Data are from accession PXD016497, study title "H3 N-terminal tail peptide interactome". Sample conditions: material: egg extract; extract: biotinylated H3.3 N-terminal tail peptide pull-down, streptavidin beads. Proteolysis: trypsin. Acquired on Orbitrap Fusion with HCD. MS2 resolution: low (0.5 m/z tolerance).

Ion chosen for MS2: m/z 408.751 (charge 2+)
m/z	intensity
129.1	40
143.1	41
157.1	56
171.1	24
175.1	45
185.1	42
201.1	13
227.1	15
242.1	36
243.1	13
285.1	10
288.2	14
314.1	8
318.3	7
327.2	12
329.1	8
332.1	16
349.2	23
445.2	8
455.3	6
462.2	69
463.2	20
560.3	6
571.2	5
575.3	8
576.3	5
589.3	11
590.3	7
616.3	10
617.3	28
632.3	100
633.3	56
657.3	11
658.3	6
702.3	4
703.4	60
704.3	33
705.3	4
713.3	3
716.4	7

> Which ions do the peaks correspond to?
157.1 [a_2 or y_1-H2O] | 175.1 [y_1] | 185.1 [b_2] | 242.1 [b_3] | 288.2 [y_5²⁺] | 332.1 [y_3-NH3] | 349.2 [y_3] | 445.2 [y_4-NH3] | 462.2 [y_4] | 463.2 [y_4 13C] | 575.3 [y_5] | 632.3 [y_6] | 703.4 [y_7] | 704.3 [y_7 13C]

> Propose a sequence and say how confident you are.
LAGIISSR, probability 99%